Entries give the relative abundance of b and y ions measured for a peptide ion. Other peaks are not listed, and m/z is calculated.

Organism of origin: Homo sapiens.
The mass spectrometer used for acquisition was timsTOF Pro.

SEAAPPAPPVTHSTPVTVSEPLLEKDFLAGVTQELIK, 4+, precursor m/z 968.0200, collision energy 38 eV
x: 217.082 | ab: 527 | label: b2
x: 288.119 | ab: 826 | label: b3
x: 359.156 | ab: 732 | label: b4
x: 456.209 | ab: 999 | label: b5
x: 536.324 | ab: 645 | label: y10++
x: 624.299 | ab: 535 | label: b7
x: 731.419 | ab: 503 | label: y13++
x: 887.520 | ab: 362 | label: y8
x: 958.557 | ab: 897 | label: y9
x: 978.489 | ab: 385 | label: b20++
x: 1218.709 | ab: 936 | label: y11
x: 1333.736 | ab: 189 | label: y12

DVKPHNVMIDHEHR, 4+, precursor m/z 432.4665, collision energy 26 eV
x: 289.643 | ab: 573 | label: y4++
x: 312.178 | ab: 514 | label: y2
x: 346.180 | ab: 789 | label: b6++
x: 347.157 | ab: 724 | label: y5++
x: 403.699 | ab: 432 | label: y6++
x: 441.220 | ab: 999 | label: y3
x: 469.219 | ab: 683 | label: y7++
x: 577.309 | ab: 140 | label: b5
x: 578.279 | ab: 292 | label: y4
x: 644.304 | ab: 549 | label: y10++
x: 692.831 | ab: 450 | label: y11++
x: 693.306 | ab: 368 | label: y5
x: 806.390 | ab: 310 | label: y6
x: 937.431 | ab: 298 | label: y7
x: 1036.499 | ab: 286 | label: y8

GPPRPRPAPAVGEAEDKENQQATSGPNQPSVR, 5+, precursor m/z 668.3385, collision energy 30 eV
x: 274.187 | ab: 890 | label: y2
x: 458.272 | ab: 287 | label: y4
x: 548.822 | ab: 722 | label: b11++
x: 586.331 | ab: 346 | label: y5
x: 677.373 | ab: 930 | label: b14++
x: 685.345 | ab: 574 | label: y13++
x: 700.374 | ab: 841 | label: y6
x: 741.894 | ab: 603 | label: b15++
x: 742.366 | ab: 99 | label: y14++
x: 799.408 | ab: 673 | label: b16++
x: 854.448 | ab: 821 | label: y8
x: 863.455 | ab: 643 | label: b17++
x: 941.480 | ab: 999 | label: y9

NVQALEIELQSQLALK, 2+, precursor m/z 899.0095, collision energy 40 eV
x: 214.119 | ab: 148 | label: b2
x: 260.197 | ab: 104 | label: y2
x: 331.234 | ab: 267 | label: y3
x: 342.177 | ab: 173 | label: b3
x: 413.214 | ab: 999 | label: b4
x: 444.318 | ab: 266 | label: y4
x: 526.298 | ab: 441 | label: b5
x: 572.377 | ab: 293 | label: y5
x: 655.341 | ab: 494 | label: b6
x: 659.409 | ab: 583 | label: y6
x: 768.425 | ab: 417 | label: b7
x: 787.467 | ab: 158 | label: y7
x: 897.468 | ab: 190 | label: b8
x: 900.551 | ab: 320 | label: y8
x: 1010.552 | ab: 61 | label: b9
x: 1029.594 | ab: 461 | label: y9
x: 1138.610 | ab: 37 | label: b10
x: 1142.678 | ab: 121 | label: y10
x: 1225.642 | ab: 71 | label: b11
x: 1271.721 | ab: 76 | label: y11
x: 1353.701 | ab: 103 | label: b12
x: 1384.805 | ab: 106 | label: y12
x: 1455.842 | ab: 103 | label: y13
x: 1537.822 | ab: 49 | label: b14

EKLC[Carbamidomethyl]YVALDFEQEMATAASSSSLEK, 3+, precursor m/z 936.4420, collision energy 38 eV
x: 276.155 | ab: 666 | label: y2
x: 371.229 | ab: 555 | label: b3
x: 389.239 | ab: 999 | label: y3
x: 476.271 | ab: 740 | label: y4
x: 490.748 | ab: 525 | label: y10++
x: 526.267 | ab: 807 | label: y11++
x: 531.260 | ab: 333 | label: b4
x: 563.304 | ab: 525 | label: y5
x: 591.787 | ab: 725 | label: y12++
x: 650.336 | ab: 370 | label: y6
x: 720.338 | ab: 740 | label: y14++
x: 737.368 | ab: 266 | label: y7
x: 748.858 | ab: 503 | label: b12++
x: 793.391 | ab: 296 | label: b6
x: 808.405 | ab: 377 | label: y8
x: 813.379 | ab: 488 | label: b13++
x: 858.393 | ab: 629 | label: y16++
x: 864.428 | ab: 459 | label: b7
x: 878.900 | ab: 592 | label: b14++
x: 879.442 | ab: 518 | label: y9
x: 914.418 | ab: 518 | label: b15++
x: 915.907 | ab: 584 | label: y17++
x: 977.512 | ab: 340 | label: b8
x: 980.490 | ab: 814 | label: y10
x: 1000.461 | ab: 555 | label: b17++
x: 1035.979 | ab: 592 | label: b18++
x: 1051.527 | ab: 481 | label: y11
x: 1139.033 | ab: 178 | label: y21++
x: 1182.567 | ab: 222 | label: y12
x: 1311.610 | ab: 629 | label: y13

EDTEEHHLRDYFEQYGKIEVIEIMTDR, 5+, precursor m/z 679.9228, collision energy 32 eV
x: 245.077 | ab: 256 | label: b2
x: 290.146 | ab: 488 | label: y2
x: 391.194 | ab: 428 | label: y3
x: 522.234 | ab: 999 | label: y4
x: 574.260 | ab: 121 | label: b9++
x: 635.318 | ab: 568 | label: y5
x: 741.269 | ab: 138 | label: b6
x: 764.361 | ab: 261 | label: y6
x: 851.361 | ab: 155 | label: b13++
x: 877.445 | ab: 210 | label: y7
x: 915.390 | ab: 284 | label: b14++
x: 976.513 | ab: 86 | label: y8
x: 996.922 | ab: 172 | label: b15++
x: 1025.432 | ab: 115 | label: b16++

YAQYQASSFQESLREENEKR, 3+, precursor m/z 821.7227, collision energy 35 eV
x: 235.108 | ab: 518 | label: b2
x: 363.166 | ab: 814 | label: b3
x: 526.230 | ab: 731 | label: b4
x: 580.805 | ab: 657 | label: y9++
x: 654.288 | ab: 444 | label: b5
x: 709.355 | ab: 703 | label: y11++
x: 725.325 | ab: 240 | label: b6
x: 782.889 | ab: 870 | label: y12++
x: 812.357 | ab: 259 | label: b7
x: 826.405 | ab: 666 | label: y13++
x: 869.921 | ab: 814 | label: y14++
x: 905.440 | ab: 999 | label: y15++
x: 969.469 | ab: 943 | label: y16++
x: 1051.001 | ab: 657 | label: y17++
x: 1080.977 | ab: 934 | label: b18++
x: 1115.030 | ab: 592 | label: y18++

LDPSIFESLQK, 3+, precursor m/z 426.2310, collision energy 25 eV
x: 275.171 | ab: 918 | label: y2
x: 413.203 | ab: 999 | label: b4
x: 475.287 | ab: 580 | label: y4
x: 604.330 | ab: 904 | label: y5
x: 751.398 | ab: 851 | label: y6
x: 951.515 | ab: 500 | label: y8

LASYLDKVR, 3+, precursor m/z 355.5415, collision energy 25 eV
x: 272.160 | ab: 6 | label: b3
x: 274.187 | ab: 91 | label: y2
x: 315.700 | ab: 55 | label: y5++
x: 396.219 | ab: 60 | label: b7++
x: 397.232 | ab: 63 | label: y6++
x: 402.282 | ab: 443 | label: y3
x: 435.224 | ab: 35 | label: b4
x: 440.748 | ab: 122 | label: y7++
x: 476.267 | ab: 51 | label: y8++
x: 517.309 | ab: 358 | label: y4
x: 630.393 | ab: 999 | label: y5
x: 793.457 | ab: 265 | label: y6
x: 880.489 | ab: 134 | label: y7
x: 890.498 | ab: 34 | label: b8

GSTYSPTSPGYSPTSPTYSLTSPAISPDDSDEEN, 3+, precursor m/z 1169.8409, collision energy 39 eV
x: 262.103 | ab: 389 | label: y2
x: 391.146 | ab: 224 | label: y3
x: 409.172 | ab: 148 | label: b4
x: 496.204 | ab: 427 | label: b5
x: 506.173 | ab: 154 | label: y4
x: 593.205 | ab: 189 | label: y5
x: 593.257 | ab: 302 | label: b6
x: 694.304 | ab: 183 | label: b7
x: 708.232 | ab: 157 | label: y6
x: 781.336 | ab: 636 | label: b8
x: 920.312 | ab: 424 | label: y8
x: 935.411 | ab: 116 | label: b10
x: 1007.344 | ab: 999 | label: y9
x: 1098.474 | ab: 165 | label: b11
x: 1120.428 | ab: 322 | label: y10
x: 1185.506 | ab: 151 | label: b12
x: 1288.518 | ab: 346 | label: y12
x: 1375.550 | ab: 163 | label: y13
x: 1383.606 | ab: 148 | label: b14
x: 1470.638 | ab: 148 | label: b15
x: 1476.597 | ab: 218 | label: y14
x: 1589.681 | ab: 154 | label: y15

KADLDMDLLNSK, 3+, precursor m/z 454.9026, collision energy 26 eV
x: 428.250 | ab: 886 | label: b4
x: 461.272 | ab: 999 | label: y4
x: 543.277 | ab: 971 | label: b5
x: 574.356 | ab: 760 | label: y5
x: 674.318 | ab: 732 | label: b6
x: 689.383 | ab: 802 | label: y6
x: 789.345 | ab: 872 | label: b7

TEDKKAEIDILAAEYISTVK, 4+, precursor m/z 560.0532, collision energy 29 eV
x: 246.181 | ab: 310 | label: y2
x: 434.261 | ab: 342 | label: y4
x: 458.243 | ab: 502 | label: b8++
x: 515.756 | ab: 999 | label: b9++
x: 547.345 | ab: 628 | label: y5
x: 547.808 | ab: 192 | label: y10++
x: 572.298 | ab: 474 | label: b10++
x: 628.840 | ab: 385 | label: b11++
x: 664.359 | ab: 155 | label: b12++
x: 710.408 | ab: 366 | label: y6
x: 802.394 | ab: 267 | label: b7
x: 839.451 | ab: 183 | label: y7
x: 845.930 | ab: 155 | label: b15++
x: 910.488 | ab: 577 | label: y8
x: 915.478 | ab: 272 | label: b8
x: 1030.505 | ab: 535 | label: b9
x: 1143.589 | ab: 281 | label: b10

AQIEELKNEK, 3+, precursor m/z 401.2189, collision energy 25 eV
x: 316.192 | ab: 613 | label: y5++
x: 390.198 | ab: 496 | label: y3
x: 445.235 | ab: 544 | label: y7++
x: 501.777 | ab: 999 | label: y8++
x: 518.293 | ab: 407 | label: y4
x: 631.377 | ab: 372 | label: y5
x: 760.420 | ab: 434 | label: y6
x: 889.463 | ab: 138 | label: y7